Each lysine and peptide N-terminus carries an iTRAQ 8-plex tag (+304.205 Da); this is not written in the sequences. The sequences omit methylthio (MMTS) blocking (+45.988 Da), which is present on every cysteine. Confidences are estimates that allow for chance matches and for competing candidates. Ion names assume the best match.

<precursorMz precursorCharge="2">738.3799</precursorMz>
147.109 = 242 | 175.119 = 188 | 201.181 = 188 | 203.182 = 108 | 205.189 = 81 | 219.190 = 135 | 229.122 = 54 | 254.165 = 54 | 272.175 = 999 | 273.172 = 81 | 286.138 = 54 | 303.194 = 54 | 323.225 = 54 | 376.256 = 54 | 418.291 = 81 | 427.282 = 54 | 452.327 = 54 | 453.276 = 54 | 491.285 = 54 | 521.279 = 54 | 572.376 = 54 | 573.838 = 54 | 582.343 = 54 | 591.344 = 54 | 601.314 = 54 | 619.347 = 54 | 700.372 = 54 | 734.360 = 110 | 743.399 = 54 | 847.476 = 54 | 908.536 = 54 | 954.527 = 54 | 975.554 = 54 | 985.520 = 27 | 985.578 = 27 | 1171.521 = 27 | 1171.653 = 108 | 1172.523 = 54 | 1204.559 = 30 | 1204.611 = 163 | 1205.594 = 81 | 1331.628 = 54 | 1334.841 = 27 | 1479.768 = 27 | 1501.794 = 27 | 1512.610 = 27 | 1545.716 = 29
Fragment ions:
  175.119 y1
  254.165 y2-H2O
  272.175 y2
  491.285 b1
  619.347 b2
  847.476 b4
  1204.611 b7
Match: WQDIQNDPR (firm)
Mods: only the fixed ones; Formula: C57[13C]7H98N19[15N]O20; Monoisotopic mass: 1474.7471 Da; Precursor mass error: -1.3 ppm; Explained intensity: 38%; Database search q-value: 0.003; Residues whose order the peaks leave open: D3-I4, Q5-D7

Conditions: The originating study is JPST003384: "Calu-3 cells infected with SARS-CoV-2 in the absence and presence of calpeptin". Organism: Homo sapiens. Sample details: strain: Calu-3; material: cells. Enzyme used for proteolysis: trypsin. Measured on TripleTOF 5600.